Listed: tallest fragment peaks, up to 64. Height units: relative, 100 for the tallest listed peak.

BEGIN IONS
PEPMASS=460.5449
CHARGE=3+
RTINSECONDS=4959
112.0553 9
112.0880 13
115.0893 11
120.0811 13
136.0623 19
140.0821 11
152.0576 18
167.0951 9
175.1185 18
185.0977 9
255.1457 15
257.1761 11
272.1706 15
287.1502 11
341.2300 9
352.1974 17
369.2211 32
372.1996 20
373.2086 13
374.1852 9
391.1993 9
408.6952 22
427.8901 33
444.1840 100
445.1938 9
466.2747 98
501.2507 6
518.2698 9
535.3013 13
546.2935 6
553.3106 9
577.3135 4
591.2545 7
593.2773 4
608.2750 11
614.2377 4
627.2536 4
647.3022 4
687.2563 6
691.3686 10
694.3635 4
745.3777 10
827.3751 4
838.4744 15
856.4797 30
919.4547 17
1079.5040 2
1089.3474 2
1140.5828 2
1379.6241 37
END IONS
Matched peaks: b_4 at 444.1840, y_4 at 466.2747, precursor at 1379.6241, precursor-H3PO4^3 at 427.8901, y_3 at 369.2211, b_7-H3PO4^2 at 408.6952, y_1 at 175.1185, y_3-NH3 at 352.1974, y_7-H3PO4 at 838.4744, y_2 at 272.1706, y_2-NH3 at 255.1457, y_5-H3PO4 at 535.3013, imm. R-NH3 at 112.0880, imm. F at 120.0811, b_6^2 at 374.1852, b_5 at 591.2545
Ranked matches:
* GRDDFRS(+79.97)PPPR (99%)
Modified residues: phosphorylation on S7; Chemical formula: C55H87N20O20P; Bonds covered: 7 of 10; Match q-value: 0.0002; Precursor neutral mass: 1378.613 Da

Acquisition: Species sampled: Arabidopsis thaliana. Phosphopeptide-enriched protein digests from Arabidopsis plants analysed by LC-MS/MS on a TripleTOF 5600. Digest: trypsin. MS instrument: TripleTOF 5600.